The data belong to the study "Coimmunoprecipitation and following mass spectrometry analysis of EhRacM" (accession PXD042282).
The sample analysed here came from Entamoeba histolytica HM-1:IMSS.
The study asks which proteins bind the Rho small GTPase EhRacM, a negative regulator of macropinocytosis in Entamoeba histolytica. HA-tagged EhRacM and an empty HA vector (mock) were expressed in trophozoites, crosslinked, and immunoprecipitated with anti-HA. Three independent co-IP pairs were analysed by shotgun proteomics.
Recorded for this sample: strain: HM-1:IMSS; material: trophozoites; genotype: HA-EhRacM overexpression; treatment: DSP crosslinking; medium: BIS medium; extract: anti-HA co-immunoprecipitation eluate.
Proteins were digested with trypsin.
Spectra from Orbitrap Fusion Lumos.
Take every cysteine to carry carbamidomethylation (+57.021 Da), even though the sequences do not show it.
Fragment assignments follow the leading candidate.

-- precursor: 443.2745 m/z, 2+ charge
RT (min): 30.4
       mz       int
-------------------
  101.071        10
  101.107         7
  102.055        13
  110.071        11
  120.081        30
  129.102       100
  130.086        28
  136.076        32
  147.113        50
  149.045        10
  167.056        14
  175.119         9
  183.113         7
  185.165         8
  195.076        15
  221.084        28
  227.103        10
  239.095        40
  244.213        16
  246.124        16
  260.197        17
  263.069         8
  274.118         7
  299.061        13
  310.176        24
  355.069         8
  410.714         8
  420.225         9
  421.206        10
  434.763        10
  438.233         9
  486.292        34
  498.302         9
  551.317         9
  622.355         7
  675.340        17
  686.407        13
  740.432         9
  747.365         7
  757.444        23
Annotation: 147.113 is y1 +K, 260.197 is y2 +L, 486.292 is y4 +PE, 686.407 is y6 +TV, 757.444 is y7 +A, 129.102 is y1-H2O, 130.086 is y1-NH3, 183.113 is b2-NH3, 101.107 is a1, 434.763 is p-NH3++, 102.055 is immonium E
Possible identities: {"KATVPELK": "99%"}
Chemical formula: C40H72N10O12 | Monoisotopic mass: 884.5331 Da | Bonds covered: 5 of 7 | Taxon: Entamoeba histolytica | Precursor neutral mass: 884.534 Da